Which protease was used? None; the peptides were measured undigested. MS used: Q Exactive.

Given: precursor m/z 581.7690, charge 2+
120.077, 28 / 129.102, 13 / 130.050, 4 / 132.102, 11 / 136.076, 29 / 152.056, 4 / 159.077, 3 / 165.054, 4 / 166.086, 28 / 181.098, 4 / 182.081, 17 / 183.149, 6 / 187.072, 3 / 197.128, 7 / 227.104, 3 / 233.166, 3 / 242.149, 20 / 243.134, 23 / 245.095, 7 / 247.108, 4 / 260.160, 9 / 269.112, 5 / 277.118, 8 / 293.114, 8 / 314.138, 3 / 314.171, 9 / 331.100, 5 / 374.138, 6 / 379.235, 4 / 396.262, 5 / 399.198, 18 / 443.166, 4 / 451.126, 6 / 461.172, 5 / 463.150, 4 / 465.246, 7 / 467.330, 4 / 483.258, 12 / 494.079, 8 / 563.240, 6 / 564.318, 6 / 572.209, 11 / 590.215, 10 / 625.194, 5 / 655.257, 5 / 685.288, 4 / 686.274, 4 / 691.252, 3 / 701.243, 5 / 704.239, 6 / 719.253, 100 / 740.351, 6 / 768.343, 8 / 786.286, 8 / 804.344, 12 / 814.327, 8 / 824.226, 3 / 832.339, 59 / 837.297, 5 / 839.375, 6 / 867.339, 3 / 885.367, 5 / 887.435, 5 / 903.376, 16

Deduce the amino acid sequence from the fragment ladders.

The precursor ion at m/z 581.7690 carries charge 2+, so its neutral mass is 1161.523 Da.

b ladder from the N-terminus, baseline proton = 1.007:
b2 245.095: +244.088 = possibly D + E, or M(+15.99) + P
b3 374.138: +129.043 = E
b4 461.172: +87.034 = S
b5 590.215: +129.043 = E
b6 719.253: +129.038 = E
b7 832.339: +113.086 = L/I
b8 903.376: +71.037 = A
Difference between MH+ less water and the last b ion: 241.14 = possibly L/I + Q

Result: [gap 244.088]ESEELA[gap 241.14], incomplete where a mass is shown. Mass does not tell L from I, so L stands for either.

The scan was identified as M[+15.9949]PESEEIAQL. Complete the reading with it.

M[+15.9949]P accounts for the 244.088 gap (calc. 244.088).
QL accounts for the 241.14 gap (calc. 241.143).
The peptide's calculated mass is 1161.522 Da.

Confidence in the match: 99%
Marked peaks: 132.102 (y(1)); 260.160 (y(2)); 245.095 (b(2)); 374.138 (b(3)); 461.172 (b(4)); 590.215 (b(5)); 719.253 (b(6)); 832.339 (b(7)); 903.376 (b(8)); 242.149 (y(2)-H2O); 243.134 (y(2)-NH3); 314.171 (y(3)-NH3); 181.098 (b(2)-CH4SO); 655.257 (b(6)-CH4SO); 701.243 (b(6)-H2O); 768.343 (b(7)-CH4SO); 814.327 (b(7)-H2O); 839.375 (b(8)-CH4SO); 885.367 (b(8)-H2O); 804.344 (a(7)); 227.104 (internal-PE)